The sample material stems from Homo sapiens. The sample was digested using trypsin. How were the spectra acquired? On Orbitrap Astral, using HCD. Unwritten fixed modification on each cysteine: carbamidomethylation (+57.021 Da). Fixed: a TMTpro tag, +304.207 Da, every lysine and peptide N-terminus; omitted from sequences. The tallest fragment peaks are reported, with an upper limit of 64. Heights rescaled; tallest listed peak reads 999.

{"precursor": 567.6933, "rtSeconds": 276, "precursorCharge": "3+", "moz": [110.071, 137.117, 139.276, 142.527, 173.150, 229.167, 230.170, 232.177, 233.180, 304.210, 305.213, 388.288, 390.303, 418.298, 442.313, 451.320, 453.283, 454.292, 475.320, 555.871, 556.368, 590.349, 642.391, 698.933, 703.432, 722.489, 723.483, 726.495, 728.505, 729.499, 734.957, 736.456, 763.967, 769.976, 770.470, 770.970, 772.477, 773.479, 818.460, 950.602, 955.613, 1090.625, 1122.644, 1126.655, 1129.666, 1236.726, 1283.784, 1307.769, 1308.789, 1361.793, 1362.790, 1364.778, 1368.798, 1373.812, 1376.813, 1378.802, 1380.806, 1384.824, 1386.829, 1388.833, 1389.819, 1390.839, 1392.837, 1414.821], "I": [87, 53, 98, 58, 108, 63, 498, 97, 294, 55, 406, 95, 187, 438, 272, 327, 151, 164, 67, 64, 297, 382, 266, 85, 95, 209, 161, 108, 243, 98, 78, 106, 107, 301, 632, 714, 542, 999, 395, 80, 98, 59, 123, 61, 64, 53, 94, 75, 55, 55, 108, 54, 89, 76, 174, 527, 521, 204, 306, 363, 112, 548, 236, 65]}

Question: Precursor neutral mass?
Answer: Evaluating 3 × (m/z − 1.00728) gives 1700.058 Da.

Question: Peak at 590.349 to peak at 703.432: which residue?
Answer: Observed 113.083, residue mass 113.084, matched to leucine or isoleucine (L/I).

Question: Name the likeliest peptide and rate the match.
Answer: IGDLDKK
Certainty: 99%

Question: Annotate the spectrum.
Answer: 451.32: y1+, 442.31: y2++, 556.37: y4++, 1283.78: y6+, 642.39: y6++, 418.30: b1+, 475.32: b2+, 590.35: b3+, 703.43: b4+, 818.46: b5+, 390.30: a1+, 305.21: tag ion

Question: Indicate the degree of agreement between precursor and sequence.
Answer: From the calculated m/z, 567.6957, an error of -4.3 ppm follows.

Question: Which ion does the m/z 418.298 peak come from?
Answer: m/z 418.298 = b1+; the first residue (I), charge 1+.